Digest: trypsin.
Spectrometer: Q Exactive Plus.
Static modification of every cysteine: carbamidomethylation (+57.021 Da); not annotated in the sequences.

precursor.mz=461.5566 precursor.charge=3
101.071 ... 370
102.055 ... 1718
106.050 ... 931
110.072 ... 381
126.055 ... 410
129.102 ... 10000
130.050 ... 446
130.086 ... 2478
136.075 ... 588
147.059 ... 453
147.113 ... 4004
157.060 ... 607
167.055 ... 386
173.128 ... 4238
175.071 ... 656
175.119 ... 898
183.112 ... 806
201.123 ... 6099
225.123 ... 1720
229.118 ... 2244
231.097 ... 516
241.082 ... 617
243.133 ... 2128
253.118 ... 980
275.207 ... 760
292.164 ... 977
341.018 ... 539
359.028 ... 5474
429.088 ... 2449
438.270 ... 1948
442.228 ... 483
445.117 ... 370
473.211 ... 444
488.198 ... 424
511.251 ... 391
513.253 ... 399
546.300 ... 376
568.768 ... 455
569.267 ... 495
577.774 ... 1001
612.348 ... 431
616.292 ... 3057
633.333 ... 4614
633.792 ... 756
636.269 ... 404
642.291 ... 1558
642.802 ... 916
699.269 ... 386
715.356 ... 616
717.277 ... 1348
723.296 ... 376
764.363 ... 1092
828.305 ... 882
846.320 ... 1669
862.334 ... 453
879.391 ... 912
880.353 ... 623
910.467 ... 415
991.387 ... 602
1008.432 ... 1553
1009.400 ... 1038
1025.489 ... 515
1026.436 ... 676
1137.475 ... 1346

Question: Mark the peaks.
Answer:
147.113  y1 +K
275.207  y2 +K
438.270  y3 +Y
910.467  y7
1025.489  y8 +D
513.253  y8++
577.774  y9++ +E
642.291  y10++ +E
229.118  b2 +VE
129.102  y1-H2O
130.086  y1-NH3
568.768  y9-H2O++
569.267  y9-NH3++
201.123  a2
473.211  internal DSNR
102.055  immonium E
136.075  immonium Y

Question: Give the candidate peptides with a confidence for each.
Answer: VEEDSNRDYKK - almost certain, 99%

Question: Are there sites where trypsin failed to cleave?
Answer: n = 2; after R7 and K10.